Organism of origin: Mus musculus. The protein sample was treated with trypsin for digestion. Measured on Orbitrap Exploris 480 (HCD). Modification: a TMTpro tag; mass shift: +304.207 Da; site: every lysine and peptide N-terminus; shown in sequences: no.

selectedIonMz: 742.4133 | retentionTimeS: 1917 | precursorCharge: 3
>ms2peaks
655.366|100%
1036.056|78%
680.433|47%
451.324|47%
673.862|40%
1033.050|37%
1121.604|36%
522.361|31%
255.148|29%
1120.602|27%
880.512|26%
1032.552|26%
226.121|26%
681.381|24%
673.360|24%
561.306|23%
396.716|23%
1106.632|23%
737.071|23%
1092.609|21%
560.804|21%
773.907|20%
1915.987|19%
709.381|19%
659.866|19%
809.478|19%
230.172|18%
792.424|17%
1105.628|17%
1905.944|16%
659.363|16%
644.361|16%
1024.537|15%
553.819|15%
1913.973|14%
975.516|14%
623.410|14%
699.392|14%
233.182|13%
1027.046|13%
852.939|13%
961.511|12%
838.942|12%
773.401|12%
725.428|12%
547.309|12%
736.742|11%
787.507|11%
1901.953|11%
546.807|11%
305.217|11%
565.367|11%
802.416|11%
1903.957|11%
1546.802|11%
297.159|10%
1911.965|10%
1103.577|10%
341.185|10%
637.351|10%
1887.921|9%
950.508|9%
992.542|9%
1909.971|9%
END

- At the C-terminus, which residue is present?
  That is lysine (K).

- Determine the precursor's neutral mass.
  2224.218 Da, obtained as 3 × (m/z − 1.00728).

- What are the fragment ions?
  y1 +K: 451.324
y2 +A: 522.361
y3 +T: 623.410
y4 +G: 680.433
y5 +E: 809.478
y6 +A: 880.512
y8 +PQ: 1105.628
b4: 792.424
b4++: 396.716
b6 +VT: 992.542
b7 +Q: 1120.602
b7++: 560.804
b9++ +PQ: 673.360
b11++ +AE: 773.401
y10-NH3++: 659.363
b6-NH3: 975.516
b7-NH3: 1103.577
a7: 1092.609
precursor-NH3+++: 736.742
PQA internal: 297.159
intact tag: 305.217
b7++ 13C: 561.306
y10-NH3++ 13C: 659.866
precursor-NH3+++ 13C: 737.071
b11++ 13C: 773.907
y8 13C: 1106.632
b7 13C: 1121.604

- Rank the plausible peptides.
  ESRDVTQPQAEGTAK, almost certain, 99%

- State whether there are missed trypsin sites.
  Missed after R3; count 1.